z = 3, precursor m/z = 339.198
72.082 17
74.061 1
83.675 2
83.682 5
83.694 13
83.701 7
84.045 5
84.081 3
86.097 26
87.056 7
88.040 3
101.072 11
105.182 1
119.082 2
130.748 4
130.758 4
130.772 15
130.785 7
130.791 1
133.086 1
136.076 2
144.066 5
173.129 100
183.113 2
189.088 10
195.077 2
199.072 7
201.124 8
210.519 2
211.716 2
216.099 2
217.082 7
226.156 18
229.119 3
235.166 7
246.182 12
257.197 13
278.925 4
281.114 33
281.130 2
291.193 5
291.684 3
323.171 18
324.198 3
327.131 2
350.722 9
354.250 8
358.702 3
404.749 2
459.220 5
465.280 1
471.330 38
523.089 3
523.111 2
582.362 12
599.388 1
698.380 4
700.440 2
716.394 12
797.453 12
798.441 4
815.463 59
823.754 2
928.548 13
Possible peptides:
1. SLDTQPKKV (0.99)
Formula: C44H78N12O15; Theoretical neutral mass: 1014.5710 Da; Share of listed intensity explained: 67%; Cleavages seen: 6 of 8; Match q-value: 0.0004; Neutral mass: 1014.572 Da
Ions assigned:
72.082 17 imm V
74.061 1 imm T
83.675 2 unassigned
83.682 5 unassigned
83.694 13 unassigned
83.701 7 unassigned
84.045 5 imm Q-NH3
84.081 3 imm K-NH3
86.097 26 imm L/I
87.056 7 unassigned
88.040 3 imm D
101.072 11 imm Q
105.182 1 unassigned
119.082 2 unassigned
130.748 4 unassigned
130.758 4 unassigned
130.772 15 unassigned
130.785 7 unassigned
130.791 1 unassigned
133.086 1 unassigned
136.076 2 unassigned
144.066 5 unassigned
173.129 100 a2
183.113 2 b2-H2O
189.088 10 DT-CO internal
195.077 2 unassigned
199.072 7 DT-H2O internal
201.124 8 b2
210.519 2 unassigned
211.716 2 unassigned
216.099 2 unassigned
217.082 7 DT internal
226.156 18 PK internal
229.119 3 LD internal
235.166 7 unassigned
246.182 12 y2
257.197 13 KK internal
278.925 4 unassigned
281.114 33 unassigned
281.130 2 unassigned
291.193 5 unassigned
291.684 3 y5-NH3^2+
323.171 18 unassigned
324.198 3 unassigned
327.131 2 unassigned
350.722 9 y6^2+
354.250 8 PKK internal
358.702 3 unassigned
404.749 2 unassigned
459.220 5 unassigned
465.280 1 unassigned
471.330 38 y4
523.089 3 unassigned
523.111 2 unassigned
582.362 12 y5-NH3
599.388 1 y5
698.380 4 unassigned
700.440 2 y6
716.394 12 unassigned
797.453 12 y7-H2O
798.441 4 y7-NH3
815.463 59 y7
823.754 2 unassigned
928.548 13 y8

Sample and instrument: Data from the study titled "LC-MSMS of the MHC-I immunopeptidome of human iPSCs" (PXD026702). Sample organism: Homo sapiens. Sample details: strain: Fibro-iPSC; material: cells; treatment: interferon gamma; dose: 40 ng/mL; time: 72 hours; extract: MHC class I immunoprecipitation (W6/32). Prep note: protease digestion skipped. MS/MS acquired on Q Exactive HF.